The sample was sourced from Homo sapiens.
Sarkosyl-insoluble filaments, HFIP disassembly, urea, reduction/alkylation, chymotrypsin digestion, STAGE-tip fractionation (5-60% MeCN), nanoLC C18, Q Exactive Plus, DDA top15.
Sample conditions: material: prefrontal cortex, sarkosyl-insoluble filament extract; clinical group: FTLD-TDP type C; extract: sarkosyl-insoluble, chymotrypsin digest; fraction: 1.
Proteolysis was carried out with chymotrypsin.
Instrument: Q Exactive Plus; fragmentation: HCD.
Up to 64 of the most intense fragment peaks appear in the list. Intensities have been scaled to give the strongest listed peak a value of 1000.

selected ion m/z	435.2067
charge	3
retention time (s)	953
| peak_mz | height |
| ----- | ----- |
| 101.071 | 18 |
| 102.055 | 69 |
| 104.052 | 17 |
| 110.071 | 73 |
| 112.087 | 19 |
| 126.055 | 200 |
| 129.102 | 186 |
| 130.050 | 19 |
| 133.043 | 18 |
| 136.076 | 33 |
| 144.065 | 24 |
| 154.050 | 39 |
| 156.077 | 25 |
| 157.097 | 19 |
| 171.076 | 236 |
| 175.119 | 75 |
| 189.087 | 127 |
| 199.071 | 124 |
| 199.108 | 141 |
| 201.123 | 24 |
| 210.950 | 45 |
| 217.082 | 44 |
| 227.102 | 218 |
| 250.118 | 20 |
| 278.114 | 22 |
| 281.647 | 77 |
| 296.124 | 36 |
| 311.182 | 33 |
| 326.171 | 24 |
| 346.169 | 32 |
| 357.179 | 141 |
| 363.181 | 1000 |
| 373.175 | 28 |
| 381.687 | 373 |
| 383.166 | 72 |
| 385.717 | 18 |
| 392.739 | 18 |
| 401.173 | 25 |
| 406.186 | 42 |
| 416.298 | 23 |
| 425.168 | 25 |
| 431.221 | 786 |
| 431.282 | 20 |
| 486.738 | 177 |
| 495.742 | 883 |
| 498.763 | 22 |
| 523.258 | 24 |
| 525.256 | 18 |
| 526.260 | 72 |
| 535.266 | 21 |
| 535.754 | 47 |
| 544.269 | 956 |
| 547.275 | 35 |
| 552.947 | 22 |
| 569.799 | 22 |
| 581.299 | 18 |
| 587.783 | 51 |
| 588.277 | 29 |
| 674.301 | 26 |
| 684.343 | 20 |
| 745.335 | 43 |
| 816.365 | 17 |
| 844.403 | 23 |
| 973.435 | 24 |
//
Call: ESPEVAERAC(cam)R (99%)
Formula: C51H86N18O20S
Precursor mass error: -0.3 ppm
Matched intensity: 77%
Bonds covered: 9 of 10
From protein: Heterogeneous nuclear ribonucleoprotein M (HNRNPM, P52272)
Location: 700-710
Measured neutral mass: 1302.598 Da
Peak identities: 102.06 [a1+]; 112.09 [imm(R-NH3)]; 133.04 [imm(C(cam))]; 175.12 [y1+]; 189.09 [a2+]; 199.07 [b2-H2O+]; 199.11 [int PE-CO]; 217.08 [b2+]; 227.10 [int PE]; 281.65 [y4++]; 296.12 [b3-H2O+]; 326.17 [int PEV]; 346.17 [y5++]; 363.18 [y9+++]; 373.18 [y6-NH3++]; 381.69 [y6++]; 406.19 [y3+]; 425.17 [b4-H2O+]; 431.22 [y7++]; 486.74 [y8-H2O++]; 495.74 [y8++]; 535.27 [y9-H2O++]; 535.75 [y9-NH3++]; 544.27 [y9++]; 587.78 [y10++]; 674.30 [y5-NH3+]; 745.34 [y6-NH3+]; 844.40 [y7-NH3+]